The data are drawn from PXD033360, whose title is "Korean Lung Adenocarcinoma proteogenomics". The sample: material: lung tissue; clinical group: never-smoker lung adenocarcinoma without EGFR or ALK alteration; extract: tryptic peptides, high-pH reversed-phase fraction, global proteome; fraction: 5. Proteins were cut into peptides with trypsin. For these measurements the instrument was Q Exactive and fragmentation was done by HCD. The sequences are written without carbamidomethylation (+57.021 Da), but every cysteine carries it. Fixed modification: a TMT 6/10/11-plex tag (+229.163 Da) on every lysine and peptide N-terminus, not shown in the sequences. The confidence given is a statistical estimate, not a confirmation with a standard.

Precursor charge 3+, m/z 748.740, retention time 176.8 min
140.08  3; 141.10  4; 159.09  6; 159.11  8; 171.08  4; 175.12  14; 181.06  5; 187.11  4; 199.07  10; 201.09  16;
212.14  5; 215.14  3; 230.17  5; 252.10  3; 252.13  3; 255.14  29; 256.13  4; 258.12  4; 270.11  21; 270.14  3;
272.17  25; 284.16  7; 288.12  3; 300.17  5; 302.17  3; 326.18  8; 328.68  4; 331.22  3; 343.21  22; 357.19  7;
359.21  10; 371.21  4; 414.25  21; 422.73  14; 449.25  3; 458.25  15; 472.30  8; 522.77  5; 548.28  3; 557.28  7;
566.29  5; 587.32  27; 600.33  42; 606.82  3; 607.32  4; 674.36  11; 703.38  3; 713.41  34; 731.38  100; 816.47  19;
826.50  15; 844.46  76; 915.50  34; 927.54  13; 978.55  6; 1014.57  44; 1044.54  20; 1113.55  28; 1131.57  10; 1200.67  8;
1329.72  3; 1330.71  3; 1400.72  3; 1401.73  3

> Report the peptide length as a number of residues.
The peptide is 19 residues long.

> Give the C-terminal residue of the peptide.
R, arginine.

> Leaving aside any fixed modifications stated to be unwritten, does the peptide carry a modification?
No modifications to list.

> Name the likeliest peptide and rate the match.
ELDSGLAESVSTLIWAAPR (confidence 99%)

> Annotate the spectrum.
175.12 (y1); 272.17 (y2); 343.21 (y3); 414.25 (y4); 600.33 (y5); 713.41 (y6); 826.50 (y7); 927.54 (y8); 1014.57 (y9); 1200.67 (y11); 1329.72 (y12); 359.21 (b1); 472.30 (b2); 587.32 (b3); 674.36 (b4); 731.38 (b5); 844.46 (b6); 915.50 (b7); 1044.54 (b8); 1131.57 (b9); 255.14 (y2-NH3); 326.18 (y3-NH3); 1113.55 (b9-H2O); 1400.72 (b12-H2O); 331.22 (a1); 703.38 (a5); 816.47 (a6); 159.11 (internal SV-CO); 187.11 (internal SV); 201.09 (internal AE); 215.14 (internal TL); 258.12 (internal WA); 270.11 (internal AES-H2O); 284.16 (internal STL-H2O); 288.12 (internal AES); 300.17 (internal IW); 302.17 (internal STL); 371.21 (internal IWA); 159.09 (W immonium); 230.17 (intact tag); 1330.71 (y12 M+1); 1401.73 (b12-H2O M+1)

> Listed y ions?
y1, y2, y3, y4, y5, y6, y7, y8, y9, y11 and y12.

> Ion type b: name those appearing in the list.
b1, b2, b3, b4, b5, b6, b7, b8 and b9.

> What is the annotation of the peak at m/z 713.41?
That's y6 at m/z 713.41, in other words the last 6 residues (IWAAPR), charge 1+.

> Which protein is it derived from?
IST1 homolog (IST1, P53990), residues 91 to 109.